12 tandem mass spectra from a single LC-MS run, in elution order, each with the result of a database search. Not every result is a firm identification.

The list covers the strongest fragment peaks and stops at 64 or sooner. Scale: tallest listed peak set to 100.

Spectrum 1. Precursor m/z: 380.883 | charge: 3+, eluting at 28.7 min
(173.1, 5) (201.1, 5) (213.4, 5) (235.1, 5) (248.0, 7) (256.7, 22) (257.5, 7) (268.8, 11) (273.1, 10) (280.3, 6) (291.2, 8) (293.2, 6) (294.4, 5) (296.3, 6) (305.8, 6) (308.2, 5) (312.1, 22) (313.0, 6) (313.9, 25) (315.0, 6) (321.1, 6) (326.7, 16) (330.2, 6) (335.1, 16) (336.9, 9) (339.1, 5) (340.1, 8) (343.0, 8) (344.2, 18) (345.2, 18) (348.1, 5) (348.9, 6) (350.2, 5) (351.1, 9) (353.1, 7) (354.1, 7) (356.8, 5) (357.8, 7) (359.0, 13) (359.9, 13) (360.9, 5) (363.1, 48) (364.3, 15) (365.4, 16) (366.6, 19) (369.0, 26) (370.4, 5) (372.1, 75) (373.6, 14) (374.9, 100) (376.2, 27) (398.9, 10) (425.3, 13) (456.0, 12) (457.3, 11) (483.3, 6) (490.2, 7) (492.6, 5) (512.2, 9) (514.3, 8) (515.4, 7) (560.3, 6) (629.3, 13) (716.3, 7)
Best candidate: [TMT6plex]-NLGDSLHR - 0.99
Bond coverage: 6 of 7 | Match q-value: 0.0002 | Source protein: Tuftelin (TUFT1, Q9NNX1) | Precursor neutral mass: 1139.627 Da | Order not fixed by the main ion series: H7-R8
Identified fragments:
  312.1 y2
  425.3 y3
  512.2 y4
  256.7 y4(2+)
  343.0 y6(2+)
  344.2 b1
  457.3 b2
  514.3 b3
  629.3 b4
  359.0 b5(2+)
  374.9 precursor-H2O(3+)

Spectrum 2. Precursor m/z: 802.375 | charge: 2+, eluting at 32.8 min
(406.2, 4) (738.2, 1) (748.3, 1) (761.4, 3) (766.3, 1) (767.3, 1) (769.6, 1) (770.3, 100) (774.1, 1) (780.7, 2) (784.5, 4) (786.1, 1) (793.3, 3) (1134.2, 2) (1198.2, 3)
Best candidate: [TMT6plex]-TGQYSGM[Oxidation]LDC[Carbamidomethyl]AR - 0.60 or none of these - 0.40
Precursor neutral mass: 1602.735 Da
Identified fragments:
  406.2 y3
  766.3 b5
  748.3 b5-H2O
  793.3 precursor-H2O(2+)

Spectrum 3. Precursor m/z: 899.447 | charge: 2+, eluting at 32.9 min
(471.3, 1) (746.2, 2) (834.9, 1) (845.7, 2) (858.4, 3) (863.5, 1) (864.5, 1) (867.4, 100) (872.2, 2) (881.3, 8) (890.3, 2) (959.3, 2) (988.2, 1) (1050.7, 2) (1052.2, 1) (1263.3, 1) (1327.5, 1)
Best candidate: [TMT6plex]-AGLSTSPSAM[Oxidation]ASTSER - 0.60 or none of these - 0.40
Precursor neutral mass: 1796.879 Da
Identified fragments:
  890.3 precursor-H2O(2+)

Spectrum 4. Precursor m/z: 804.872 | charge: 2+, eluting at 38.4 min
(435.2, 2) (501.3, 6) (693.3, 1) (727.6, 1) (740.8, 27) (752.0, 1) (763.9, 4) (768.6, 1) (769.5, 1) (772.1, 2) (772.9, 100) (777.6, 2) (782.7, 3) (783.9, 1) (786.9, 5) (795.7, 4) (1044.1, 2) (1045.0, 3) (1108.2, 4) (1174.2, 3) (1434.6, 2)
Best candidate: [TMT6plex]-VGDGM[Oxidation]NAYM[Oxidation]AYR - 0.60 or none of these - 0.40
Precursor neutral mass: 1607.729 Da
Identified fragments:
  501.3 b3
  1434.6 b11
  795.7 precursor-H2O(2+)

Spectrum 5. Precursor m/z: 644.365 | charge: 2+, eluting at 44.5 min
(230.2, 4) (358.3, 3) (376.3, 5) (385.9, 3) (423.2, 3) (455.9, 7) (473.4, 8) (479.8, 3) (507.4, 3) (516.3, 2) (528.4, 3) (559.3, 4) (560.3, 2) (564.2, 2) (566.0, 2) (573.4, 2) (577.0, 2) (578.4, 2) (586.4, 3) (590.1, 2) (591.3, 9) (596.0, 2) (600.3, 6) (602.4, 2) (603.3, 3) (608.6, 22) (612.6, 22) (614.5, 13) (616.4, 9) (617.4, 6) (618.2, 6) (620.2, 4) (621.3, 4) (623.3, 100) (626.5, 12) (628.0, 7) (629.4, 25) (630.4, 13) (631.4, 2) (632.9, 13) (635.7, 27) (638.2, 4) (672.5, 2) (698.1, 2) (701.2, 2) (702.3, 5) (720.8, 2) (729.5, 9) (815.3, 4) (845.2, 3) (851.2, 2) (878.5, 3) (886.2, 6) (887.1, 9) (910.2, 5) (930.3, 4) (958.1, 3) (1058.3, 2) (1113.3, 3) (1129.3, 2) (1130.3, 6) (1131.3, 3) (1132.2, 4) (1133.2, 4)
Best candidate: [TMT6plex]-SNANLPSSLR - 0.90
Bond coverage: 2 of 9 | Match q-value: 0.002 | Source protein: E3 ubiquitin-protein ligase E3D (UBE3D, Q7Z6J8) | Precursor neutral mass: 1286.715 Da | Order not fixed by the main ion series: S1-N4, P6-R10
Identified fragments:
  559.3 y5
  672.5 y6
  616.4 b4
  729.5 b5
  358.3 y3-NH3
  635.7 precursor-H2O(2+)

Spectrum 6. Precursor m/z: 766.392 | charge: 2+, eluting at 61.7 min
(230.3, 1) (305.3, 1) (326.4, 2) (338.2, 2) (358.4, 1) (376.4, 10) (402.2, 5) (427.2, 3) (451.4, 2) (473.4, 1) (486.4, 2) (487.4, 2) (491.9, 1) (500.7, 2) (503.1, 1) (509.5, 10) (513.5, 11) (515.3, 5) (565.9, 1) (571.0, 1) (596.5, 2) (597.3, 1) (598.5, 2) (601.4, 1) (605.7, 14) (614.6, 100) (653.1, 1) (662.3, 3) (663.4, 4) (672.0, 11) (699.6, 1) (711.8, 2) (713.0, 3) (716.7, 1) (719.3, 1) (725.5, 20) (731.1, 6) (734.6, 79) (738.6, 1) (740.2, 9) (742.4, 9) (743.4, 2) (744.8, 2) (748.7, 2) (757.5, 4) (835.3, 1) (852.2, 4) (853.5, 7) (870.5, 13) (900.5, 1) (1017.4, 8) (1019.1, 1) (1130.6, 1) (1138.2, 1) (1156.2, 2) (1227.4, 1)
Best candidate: [Acetyl]-M[Oxidation]DPLFQQTHK[TMT6plex] - 0.99
Bond coverage: 7 of 9 | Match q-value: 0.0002 | Source protein: Golgi SNAP receptor complex member 2 (GOSR2, O14653) | Precursor neutral mass: 1530.769 Da | Order not fixed by the main ion series: D2-P3, Q7-T8
Identified fragments:
  376.4 y1
  513.5 y2
  742.4 y4
  870.5 y5
  509.5 y6(2+)
  672.0 y9(2+)
  402.2 b3
  515.3 b4
  662.3 b5
  725.5 y4-NH3
  853.5 y5-NH3
  605.7 y8-H2O(2+)
  487.4 a4
  614.6 y8(2+) or y3
  757.5 precursor-H2O(2+)
  743.4 y4 13C

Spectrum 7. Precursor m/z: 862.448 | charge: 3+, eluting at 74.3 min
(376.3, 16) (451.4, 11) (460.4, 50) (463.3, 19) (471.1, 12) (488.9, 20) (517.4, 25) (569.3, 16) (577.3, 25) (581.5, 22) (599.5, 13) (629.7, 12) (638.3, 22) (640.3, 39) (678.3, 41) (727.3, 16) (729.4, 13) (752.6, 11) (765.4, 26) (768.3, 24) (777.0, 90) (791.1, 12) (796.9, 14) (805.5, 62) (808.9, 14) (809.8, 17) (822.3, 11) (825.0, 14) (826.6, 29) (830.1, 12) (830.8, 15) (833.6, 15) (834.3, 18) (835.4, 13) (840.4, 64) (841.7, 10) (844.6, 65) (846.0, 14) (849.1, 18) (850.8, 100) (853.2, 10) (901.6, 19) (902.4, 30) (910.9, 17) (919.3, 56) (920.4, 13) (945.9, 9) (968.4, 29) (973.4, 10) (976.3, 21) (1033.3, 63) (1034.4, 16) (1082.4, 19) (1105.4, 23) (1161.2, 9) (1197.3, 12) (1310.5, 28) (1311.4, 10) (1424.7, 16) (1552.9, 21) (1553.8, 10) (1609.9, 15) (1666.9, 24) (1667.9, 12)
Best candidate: [TMT6plex]-GGGPAASLQNDLNQGGPGSTNSK[TMT6plex] - 0.99
Bond coverage: 18 of 22 | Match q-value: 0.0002 | Source protein: Abscission/NoCut checkpoint regulator (ZFYVE19, Q96K21) | Precursor neutral mass: 2584.322 Da | Order not fixed by the main ion series: G1-A5
Identified fragments:
  376.3 y1
  463.3 y2
  577.3 y3
  678.3 y4
  765.4 y5
  822.3 y6
  919.3 y7
  460.4 y7(2+)
  976.3 y8
  488.9 y8(2+)
  1033.3 y9
  517.4 y9(2+)
  581.5 y10(2+)
  638.3 y11(2+)
  752.6 y13(2+)
  809.8 y14(2+)
  973.4 y17(2+)
  569.3 b5
  640.3 b6
  727.3 b7
  840.4 b8
  968.4 b9
  1082.4 b10
  599.5 b11(2+)
  1310.5 b12
  1424.7 b13
  1552.9 b14
  777.0 b14(2+)
  1609.9 b15
  805.5 b15(2+)
  1666.9 b16
  834.3 b16(2+)
  910.9 b18(2+)
  1105.4 b22(2+)
  825.0 b16-H2O(2+)
  920.4 y7 13C
  1034.4 y9 13C
  1311.4 b12 13C
  1553.8 b14 13C
  1667.9 b16 13C

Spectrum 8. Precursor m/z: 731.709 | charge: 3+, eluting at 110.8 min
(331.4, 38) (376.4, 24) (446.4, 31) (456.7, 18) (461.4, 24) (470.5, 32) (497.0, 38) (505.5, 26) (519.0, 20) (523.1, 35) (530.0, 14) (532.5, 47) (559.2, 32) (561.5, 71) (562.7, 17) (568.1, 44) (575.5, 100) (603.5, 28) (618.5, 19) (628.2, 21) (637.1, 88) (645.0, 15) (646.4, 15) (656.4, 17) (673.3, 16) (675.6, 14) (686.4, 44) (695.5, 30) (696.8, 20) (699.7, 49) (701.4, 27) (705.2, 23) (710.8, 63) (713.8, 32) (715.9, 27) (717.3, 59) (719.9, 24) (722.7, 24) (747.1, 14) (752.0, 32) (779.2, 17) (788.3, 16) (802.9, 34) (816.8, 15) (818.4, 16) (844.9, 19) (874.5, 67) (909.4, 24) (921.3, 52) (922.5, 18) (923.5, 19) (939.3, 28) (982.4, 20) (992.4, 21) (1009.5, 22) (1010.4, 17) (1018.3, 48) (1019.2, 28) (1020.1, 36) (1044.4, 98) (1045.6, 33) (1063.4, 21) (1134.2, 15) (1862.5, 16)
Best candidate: [TMT6plex]-TDLSC[Carbamidomethyl]DAAAATTILGGDRR - 0.99
Bond coverage: 7 of 18 | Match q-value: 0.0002 | Source protein: NAC-alpha domain-containing protein 1 (NACAD, O15069) | Precursor neutral mass: 2192.105 Da | Order not fixed by the main ion series: T1-S4, C5-D6, T11-I13, L14-R19
Identified fragments:
  673.3 y6
  637.1 y13(2+)
  646.4 b4
  921.3 b6
  461.4 b6(2+)
  992.4 b7
  497.0 b7(2+)
  1063.4 b8
  532.5 b8(2+)
  568.1 b9(2+)
  603.5 b10(2+)
  656.4 y6-NH3
  645.0 b11-H2O(2+)
  695.5 b12-H2O(2+)
  752.0 b13-H2O(2+)
  618.5 a4
  331.4 y2 or b1
  446.4 y3 or b2
  559.2 b9-H2O(2+) or b3
  874.5 y17(2+) or b16(2+)
  922.5 b6 13C

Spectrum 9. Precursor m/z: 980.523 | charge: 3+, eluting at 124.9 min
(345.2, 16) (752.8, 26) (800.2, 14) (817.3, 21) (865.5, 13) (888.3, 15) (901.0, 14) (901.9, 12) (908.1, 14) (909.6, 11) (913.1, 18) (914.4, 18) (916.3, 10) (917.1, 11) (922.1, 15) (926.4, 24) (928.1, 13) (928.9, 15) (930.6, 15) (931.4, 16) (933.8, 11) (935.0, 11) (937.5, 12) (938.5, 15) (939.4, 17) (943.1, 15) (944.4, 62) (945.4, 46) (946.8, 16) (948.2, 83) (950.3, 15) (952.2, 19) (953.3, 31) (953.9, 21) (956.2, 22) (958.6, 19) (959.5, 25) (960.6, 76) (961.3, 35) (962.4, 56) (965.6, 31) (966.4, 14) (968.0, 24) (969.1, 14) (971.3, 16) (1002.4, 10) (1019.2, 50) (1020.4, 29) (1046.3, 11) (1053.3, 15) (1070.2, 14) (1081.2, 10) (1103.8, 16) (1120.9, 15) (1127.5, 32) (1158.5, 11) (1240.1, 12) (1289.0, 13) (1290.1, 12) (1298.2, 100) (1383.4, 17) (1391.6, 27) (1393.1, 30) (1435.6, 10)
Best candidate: [TMT6plex]-LRYEIDTGEETK[TMT6plex]FVNPEDVAR - 0.90
Bond coverage: 6 of 20 | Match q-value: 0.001 | Source protein: Heat shock 70 kDa protein 14 (HSPA14, Q0VDF9) | Precursor neutral mass: 2938.547 Da | Order not fixed by the main ion series: L1-D6, T7-E9, T11-N15, P16-D18, V19-A20
Identified fragments:
  345.2 y3
  817.3 y12(2+)
  961.3 y15(2+)
  1435.6 b10
  1127.5 b15(2+)
  1298.2 b18(2+)
  1383.4 b20(2+)
  938.5 b12-H2O(2+)

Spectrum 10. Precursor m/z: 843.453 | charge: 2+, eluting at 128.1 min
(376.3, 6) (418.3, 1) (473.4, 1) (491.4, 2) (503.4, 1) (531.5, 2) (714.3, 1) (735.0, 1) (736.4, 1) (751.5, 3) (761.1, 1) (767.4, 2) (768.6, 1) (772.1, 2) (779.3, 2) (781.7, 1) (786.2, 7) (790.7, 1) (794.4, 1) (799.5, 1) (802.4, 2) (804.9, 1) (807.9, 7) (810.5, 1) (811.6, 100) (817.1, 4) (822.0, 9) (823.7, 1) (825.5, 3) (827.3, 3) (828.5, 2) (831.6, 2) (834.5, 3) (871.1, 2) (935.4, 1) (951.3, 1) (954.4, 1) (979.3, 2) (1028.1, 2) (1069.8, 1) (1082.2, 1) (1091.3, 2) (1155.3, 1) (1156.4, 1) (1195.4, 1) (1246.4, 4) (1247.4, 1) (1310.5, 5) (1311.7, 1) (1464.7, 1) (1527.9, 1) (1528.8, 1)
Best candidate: [TMT6plex]-MGIGM[Oxidation]AEFLDK[TMT6plex] - 0.90
Bond coverage: 3 of 10 | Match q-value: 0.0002 | Source protein: Squalene synthase (FDFT1, P37268) | Precursor neutral mass: 1684.891 Da | Order not fixed by the main ion series: M1-I3, G4-E7, F8-D10
Identified fragments:
  376.3 y1
  751.5 y4
  531.5 b3
  1310.5 b10
  834.5 precursor-H2O(2+)
  1311.7 b10 13C

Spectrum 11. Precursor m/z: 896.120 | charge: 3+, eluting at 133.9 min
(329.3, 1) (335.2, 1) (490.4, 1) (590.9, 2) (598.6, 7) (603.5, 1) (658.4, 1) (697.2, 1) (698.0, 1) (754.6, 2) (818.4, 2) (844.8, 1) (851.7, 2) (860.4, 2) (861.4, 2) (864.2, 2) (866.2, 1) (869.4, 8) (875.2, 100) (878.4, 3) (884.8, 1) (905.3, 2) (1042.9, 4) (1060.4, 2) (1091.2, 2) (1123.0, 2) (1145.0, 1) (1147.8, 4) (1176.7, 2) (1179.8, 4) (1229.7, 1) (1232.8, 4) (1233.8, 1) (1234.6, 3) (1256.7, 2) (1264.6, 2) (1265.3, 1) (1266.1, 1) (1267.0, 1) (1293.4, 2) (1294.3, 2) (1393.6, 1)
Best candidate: [TMT6plex]-VLSEC[Carbamidomethyl]SPLM[Oxidation]NDIFNK[TMT6plex]EC[Carbamidomethyl]R - 0.90
Bond coverage: 4 of 17 | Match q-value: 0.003 | Source protein: Coatomer subunit beta (COPB1, P53618) | Precursor neutral mass: 2685.338 Da | Order not fixed by the main ion series: L2-D11, I12-E16
Identified fragments:
  598.6 y7(2+)
  1179.8 y17(2+)
  1176.7 b16(2+)
  1256.7 b17(2+)

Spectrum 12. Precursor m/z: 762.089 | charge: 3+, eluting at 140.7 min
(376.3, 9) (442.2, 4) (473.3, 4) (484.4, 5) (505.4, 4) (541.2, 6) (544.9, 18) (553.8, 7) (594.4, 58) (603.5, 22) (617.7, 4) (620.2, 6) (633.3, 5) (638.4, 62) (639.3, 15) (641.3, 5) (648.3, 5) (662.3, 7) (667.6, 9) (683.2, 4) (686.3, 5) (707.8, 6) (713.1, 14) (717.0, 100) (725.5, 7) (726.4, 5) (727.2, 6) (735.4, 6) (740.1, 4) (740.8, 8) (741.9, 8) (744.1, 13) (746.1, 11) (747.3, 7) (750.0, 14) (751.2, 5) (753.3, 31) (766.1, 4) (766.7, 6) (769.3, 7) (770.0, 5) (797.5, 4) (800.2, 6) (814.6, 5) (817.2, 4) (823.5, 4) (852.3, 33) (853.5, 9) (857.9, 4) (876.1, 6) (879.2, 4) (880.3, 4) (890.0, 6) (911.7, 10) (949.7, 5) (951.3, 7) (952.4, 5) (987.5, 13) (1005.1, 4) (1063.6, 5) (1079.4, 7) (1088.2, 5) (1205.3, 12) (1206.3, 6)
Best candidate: [TMT6plex]-GNALQYETVQVVDPGPVLR - 0.99
Bond coverage: 7 of 18 | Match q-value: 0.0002 | Source protein: Plexin-A4 (PLXNA4, Q9HCM2) | Precursor neutral mass: 2283.245 Da | Order not fixed by the main ion series: G1-Q5, Y6-V9, G15-R19
Identified fragments:
  541.2 y5
  638.4 y6
  753.3 y7
  852.3 y8
  951.3 y9
  1079.4 y10
  713.1 b5
  1205.3 b9
  603.5 b9(2+)
  667.6 b10(2+)
  717.0 b11(2+)
  620.2 y6-H2O
  987.5 b7-H2O
  594.4 b9-H2O(2+)
  639.3 y6 13C
  853.5 y8 13C
  952.4 y9 13C
  1206.3 b9 13C

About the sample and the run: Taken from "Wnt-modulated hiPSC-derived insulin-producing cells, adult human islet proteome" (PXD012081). Organism of origin: Homo sapiens. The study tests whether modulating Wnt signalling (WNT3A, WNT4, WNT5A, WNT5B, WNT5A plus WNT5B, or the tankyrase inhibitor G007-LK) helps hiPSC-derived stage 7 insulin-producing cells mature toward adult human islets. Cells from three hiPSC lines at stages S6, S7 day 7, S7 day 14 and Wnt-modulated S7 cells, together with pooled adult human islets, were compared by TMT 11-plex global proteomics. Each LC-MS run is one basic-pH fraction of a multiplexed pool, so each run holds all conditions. Experimental condition: run type: fraction series; material: hiPSC-derived pancreatic endocrine cells and adult pancreatic islets (mixed in TMT pool); extract: basic pH reversed-phase peptide fraction. For digestion, trypsin was used. MS/MS on Orbitrap Fusion, fragmentation by CID. The fragment scans are low resolution (about ±0.5 m/z).